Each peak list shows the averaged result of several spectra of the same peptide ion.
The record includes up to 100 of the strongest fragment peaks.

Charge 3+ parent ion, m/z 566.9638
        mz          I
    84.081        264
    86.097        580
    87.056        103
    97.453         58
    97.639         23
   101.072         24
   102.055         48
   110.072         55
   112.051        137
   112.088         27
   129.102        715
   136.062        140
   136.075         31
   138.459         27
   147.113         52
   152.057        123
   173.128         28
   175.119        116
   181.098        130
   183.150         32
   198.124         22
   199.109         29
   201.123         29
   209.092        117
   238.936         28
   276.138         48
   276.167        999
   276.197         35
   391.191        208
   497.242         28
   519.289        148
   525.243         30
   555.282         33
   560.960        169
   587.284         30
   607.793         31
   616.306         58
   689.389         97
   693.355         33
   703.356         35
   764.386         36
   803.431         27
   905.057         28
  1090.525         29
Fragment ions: 175.119 (y1+ +R), 276.167 (y2+ +T), 391.191 (y3+ +N(+0.98)), 519.289 (y4+ +K), 689.389 (y6+ +GL), 803.431 (y7+ +N), 616.306 (y11++), 607.793 (y11-NH3++), 209.092 (b2-H2O+), 693.355 (b6-H2O+), 764.386 (b7-H2O+), 497.242 (b9-NH3++), 703.356 (b13-H2O++), 102.055 (a1+), 199.109 (a2+), 560.960 (precursor-H2O+++), 84.081 (immonium K-NH3), 86.097 (immonium L/I), 87.056 (immonium N), 112.088 (immonium R-NH3)
Peptide candidates: {"EPIKNEANNGLKN(+0.98)TR": "99%"}
Modified residues: deamidation on N13
Chemical formula: C70H119N23O26
Calculated mass: 1697.8697 Da
Intensity explained: 63%
Bond coverage: 7 of 14
Taxon: Escherichia coli
Residues whose order the peaks leave open: E1-K4, N5-N8, G10-L11

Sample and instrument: The material is from Escherichia coli. Frag. method: HCD.